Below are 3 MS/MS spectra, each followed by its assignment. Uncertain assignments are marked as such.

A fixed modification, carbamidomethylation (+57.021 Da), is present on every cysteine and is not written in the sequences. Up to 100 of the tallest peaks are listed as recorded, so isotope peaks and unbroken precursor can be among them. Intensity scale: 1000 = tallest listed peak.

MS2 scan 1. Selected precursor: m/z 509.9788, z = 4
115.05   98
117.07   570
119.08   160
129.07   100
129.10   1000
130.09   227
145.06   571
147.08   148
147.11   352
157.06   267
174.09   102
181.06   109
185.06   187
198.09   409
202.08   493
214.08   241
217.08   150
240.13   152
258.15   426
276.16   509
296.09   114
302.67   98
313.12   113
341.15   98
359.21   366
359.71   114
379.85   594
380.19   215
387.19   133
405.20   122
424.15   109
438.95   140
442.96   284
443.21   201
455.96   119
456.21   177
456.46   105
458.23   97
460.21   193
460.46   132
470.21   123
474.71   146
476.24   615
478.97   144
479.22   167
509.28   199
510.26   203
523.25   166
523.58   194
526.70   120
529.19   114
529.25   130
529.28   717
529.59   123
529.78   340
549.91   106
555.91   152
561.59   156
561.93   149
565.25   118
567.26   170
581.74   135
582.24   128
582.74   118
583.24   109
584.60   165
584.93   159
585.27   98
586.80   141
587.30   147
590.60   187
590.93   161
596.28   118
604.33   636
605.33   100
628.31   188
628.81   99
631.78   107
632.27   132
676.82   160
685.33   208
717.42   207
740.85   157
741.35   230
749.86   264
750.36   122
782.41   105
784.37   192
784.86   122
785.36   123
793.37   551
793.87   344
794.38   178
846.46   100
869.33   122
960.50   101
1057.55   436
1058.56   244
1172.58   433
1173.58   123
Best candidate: [Acetyl]-GSSNSENM[Oxidation]DPNEIKAEEK - probable
Interpreted peaks: y1-H2O = 129.10, y1-NH3 = 130.09, y1 = 147.11, y2-H2O = 258.15, y2 = 276.16, y5++ = 302.67, int. PNE = 341.15, y6++ = 359.21, y6++ isotope = 359.71, y3-H2O = 387.19, y3 = 405.20, y4-H2O = 458.23, y4 = 476.24, y9++ = 529.28, y9++ isotope = 529.78, y10++ = 586.80, y10++ isotope = 587.30, y5 = 604.33, y5 isotope = 605.33, y6 = 717.42, y7 = 846.46, y8 = 960.50, y9 = 1057.55, y9 isotope = 1058.56, y10 = 1172.58, y10 isotope = 1173.58

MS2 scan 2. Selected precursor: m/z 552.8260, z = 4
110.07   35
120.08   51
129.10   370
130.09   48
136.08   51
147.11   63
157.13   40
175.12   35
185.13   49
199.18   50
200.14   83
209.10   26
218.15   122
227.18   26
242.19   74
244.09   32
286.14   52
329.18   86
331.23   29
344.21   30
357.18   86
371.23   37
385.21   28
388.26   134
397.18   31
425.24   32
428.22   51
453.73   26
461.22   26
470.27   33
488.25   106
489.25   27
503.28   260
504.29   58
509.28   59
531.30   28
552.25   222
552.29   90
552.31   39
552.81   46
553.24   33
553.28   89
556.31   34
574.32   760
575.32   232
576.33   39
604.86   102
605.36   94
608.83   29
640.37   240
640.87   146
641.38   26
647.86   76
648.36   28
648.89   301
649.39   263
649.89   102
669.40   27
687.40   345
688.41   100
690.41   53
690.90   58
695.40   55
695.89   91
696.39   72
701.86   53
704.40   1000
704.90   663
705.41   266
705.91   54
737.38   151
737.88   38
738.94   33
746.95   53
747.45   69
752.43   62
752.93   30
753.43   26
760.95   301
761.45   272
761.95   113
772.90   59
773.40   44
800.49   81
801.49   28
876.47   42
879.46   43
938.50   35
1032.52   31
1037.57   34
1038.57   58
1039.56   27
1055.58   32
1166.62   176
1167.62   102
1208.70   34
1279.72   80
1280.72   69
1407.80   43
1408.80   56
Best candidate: IKEVKRPELDAQIIAN[Deamidated]GIAK isolated at M+1 - confident
Interpreted peaks: y1-H2O = 129.10, y1-NH3 = 130.09, y1 = 147.11, int. IA-CO = 157.13, int. IA = 185.13, int. II-CO = 199.18, y2-H2O = 200.14, y2 = 218.15, int. II = 227.18, b2 = 242.19, int. AN[Deamidated]G = 244.09, int. N[Deamidated]GI = 286.14, y3 = 331.23, y7++ = 344.21, int. IAN[Deamidated]G = 357.18, b3 = 371.23, y4 = 388.26, int. LDAQ = 428.22, y5 = 503.28, y5 isotope = 504.29, y6 = 574.32, y6 isotope = 575.32, y6 2nd isotope = 576.33, b10++ = 604.86, b10++ isotope = 605.36, b11++ = 640.37, b11++ isotope = 640.87, b11++ 2nd isotope = 641.38, y7 = 687.40, y7 isotope = 688.41, b12-H2O++ = 695.40, b12-NH3++ = 695.89, b12-NH3++ isotope = 696.39, b12++ = 704.40, b12++ isotope = 704.90, b12++ 2nd isotope = 705.41, b12++ 3rd isotope = 705.91, b13-NH3++ = 752.43, b13-NH3++ isotope = 752.93, b13-NH3++ 2nd isotope = 753.43, b13++ = 760.95, b13++ isotope = 761.45, b13++ 2nd isotope = 761.95, y8 = 800.49, y8 isotope = 801.49, b10 = 1208.70, b12 = 1407.80, b12 isotope = 1408.80

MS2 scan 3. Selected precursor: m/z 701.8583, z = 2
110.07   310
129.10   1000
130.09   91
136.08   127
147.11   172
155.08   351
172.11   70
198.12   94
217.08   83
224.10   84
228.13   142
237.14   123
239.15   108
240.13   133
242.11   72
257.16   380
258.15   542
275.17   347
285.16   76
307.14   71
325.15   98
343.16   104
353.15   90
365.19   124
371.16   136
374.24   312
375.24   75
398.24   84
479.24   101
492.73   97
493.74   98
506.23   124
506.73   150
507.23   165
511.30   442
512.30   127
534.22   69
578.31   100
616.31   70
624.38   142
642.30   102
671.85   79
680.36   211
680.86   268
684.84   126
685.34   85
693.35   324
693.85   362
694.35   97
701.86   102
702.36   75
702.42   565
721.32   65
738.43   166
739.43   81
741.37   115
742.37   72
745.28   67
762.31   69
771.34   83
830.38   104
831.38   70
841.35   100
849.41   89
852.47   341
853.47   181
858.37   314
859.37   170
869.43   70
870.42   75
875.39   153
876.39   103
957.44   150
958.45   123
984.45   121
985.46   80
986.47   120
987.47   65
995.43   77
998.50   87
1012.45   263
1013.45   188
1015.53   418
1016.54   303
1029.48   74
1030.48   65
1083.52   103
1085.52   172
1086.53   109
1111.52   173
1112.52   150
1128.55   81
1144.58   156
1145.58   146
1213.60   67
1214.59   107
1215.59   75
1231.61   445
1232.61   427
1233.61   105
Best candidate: no confident match

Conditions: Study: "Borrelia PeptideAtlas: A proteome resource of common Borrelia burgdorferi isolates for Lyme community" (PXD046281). The sample was taken from Borreliella burgdorferi.